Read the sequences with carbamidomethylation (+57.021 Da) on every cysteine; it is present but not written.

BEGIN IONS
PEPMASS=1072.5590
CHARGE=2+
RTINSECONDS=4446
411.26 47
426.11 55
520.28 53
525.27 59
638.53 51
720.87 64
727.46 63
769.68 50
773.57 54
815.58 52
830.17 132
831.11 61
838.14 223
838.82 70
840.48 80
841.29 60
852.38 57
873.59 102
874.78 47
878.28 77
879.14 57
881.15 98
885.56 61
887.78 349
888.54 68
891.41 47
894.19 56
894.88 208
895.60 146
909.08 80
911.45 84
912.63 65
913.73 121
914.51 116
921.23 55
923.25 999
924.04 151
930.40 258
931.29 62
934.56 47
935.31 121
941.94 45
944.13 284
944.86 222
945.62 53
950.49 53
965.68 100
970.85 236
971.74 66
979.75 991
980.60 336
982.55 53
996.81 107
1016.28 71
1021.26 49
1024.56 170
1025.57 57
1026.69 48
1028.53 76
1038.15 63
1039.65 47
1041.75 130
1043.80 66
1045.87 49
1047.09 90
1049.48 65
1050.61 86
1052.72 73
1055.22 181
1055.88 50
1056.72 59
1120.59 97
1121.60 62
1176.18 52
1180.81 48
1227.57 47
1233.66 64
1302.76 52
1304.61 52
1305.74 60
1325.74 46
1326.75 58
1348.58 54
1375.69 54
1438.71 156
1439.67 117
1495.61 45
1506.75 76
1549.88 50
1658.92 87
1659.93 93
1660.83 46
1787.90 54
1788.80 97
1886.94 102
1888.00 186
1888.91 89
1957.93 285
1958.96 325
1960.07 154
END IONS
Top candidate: LPAEQVMAAIREEGYEVAPA 90%
Chemical formula: C94H150N24O31S
Mass error: +19.3 ppm
Bonds covered: 13 of 19
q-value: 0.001
Labelled peaks:
411.26,b4
830.17,b15(2+)
840.48,b8
911.45,b9
923.25,y17-H2O(2+)
944.13,b17(2+)
979.75,b18(2+)
1024.56,b10
1025.57,b10 iso1
1120.59,y10
1121.60,y10 iso1
1180.81,b11
1233.66,y11
1304.61,y12
1375.69,y13
1438.71,b13
1439.67,b13 iso1
1495.61,b14
1506.75,y14
1658.92,b15
1659.93,b15 iso1
1787.90,b16
1886.94,b17
1957.93,b18
1958.96,b18 iso1

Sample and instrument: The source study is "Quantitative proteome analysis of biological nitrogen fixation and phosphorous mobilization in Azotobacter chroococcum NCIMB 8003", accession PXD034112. Label-free quantitative proteomics of the free-living diazotroph Azotobacter chroococcum grown under nitrogen-fixing (diazotrophic) and/or phosphorus-mobilizing conditions. Cells were sampled at matched growth and consumption rates to compare proteome changes between conditions. The dataset was later reanalysed to test how statistical methods affect functional enrichment. Recorded for this sample: organism: Azotobacter chroococcum; strain: NCIMB 8003; material: cells. For digestion, trypsin was used. Fragmentation by CID; spectra measured on Orbitrap Fusion. Expect fragment mass errors of up to 0.5 m/z.